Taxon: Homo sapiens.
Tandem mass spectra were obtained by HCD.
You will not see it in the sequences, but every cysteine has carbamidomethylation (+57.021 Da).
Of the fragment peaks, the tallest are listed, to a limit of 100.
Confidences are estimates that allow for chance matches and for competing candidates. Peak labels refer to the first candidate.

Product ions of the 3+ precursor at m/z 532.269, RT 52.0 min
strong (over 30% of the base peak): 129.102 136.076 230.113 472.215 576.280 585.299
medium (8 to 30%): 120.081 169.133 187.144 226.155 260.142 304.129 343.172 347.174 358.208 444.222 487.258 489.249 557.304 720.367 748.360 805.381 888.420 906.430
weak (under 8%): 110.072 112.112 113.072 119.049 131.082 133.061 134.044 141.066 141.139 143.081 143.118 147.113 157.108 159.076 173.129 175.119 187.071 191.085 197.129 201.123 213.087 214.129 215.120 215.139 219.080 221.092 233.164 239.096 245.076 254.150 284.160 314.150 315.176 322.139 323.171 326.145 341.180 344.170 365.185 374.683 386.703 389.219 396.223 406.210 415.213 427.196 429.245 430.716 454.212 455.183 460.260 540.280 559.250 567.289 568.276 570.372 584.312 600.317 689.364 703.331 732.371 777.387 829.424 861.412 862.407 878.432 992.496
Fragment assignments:
472.215	b4
585.299	b5
136.076	immonium Y
230.113	y2
576.280	y5
748.360	b6
226.155	int KP
888.420	b8-H2O
557.304	a5
720.367	a6
805.381	b7
444.222	a4
358.208	y3
489.249	y4
187.144	int TI-CO
260.142	int MK
343.172	b3
906.430	b8
347.174	int SMK
304.129	int YGT-H2O
213.087	y2-NH3
559.250	y5-NH3
689.364	y6
341.180	y3-NH3
567.289	b5-H2O
386.703	y7-H2O 2+
159.076	int GT
201.123	int IS
878.432	a8
455.183	b4-NH3
415.213	y8-H2O 2+
141.066	int GT-H2O
215.139	int TI
777.387	a7
221.092	int YG
131.082	int GT-CO
133.061	y1
829.424	y8-H2O
214.129	b2
191.085	int SM-CO
315.176	a3
219.080	int SM
322.139	int YGT
173.129	int IS-CO
197.129	int TI-H2O
568.276	b5-NH3
187.071	int GE
326.145	b3-NH3
374.683	b6 2+
460.260	int ISMK
Call: RGEEIYGTISMKPN [99%]
Mods: none
Elemental formula: C68H111N19O23S
Calculated mass: 1593.7821 Da
Backbone bonds with an ion: 12 of 13
Order taken from the database: R1-G2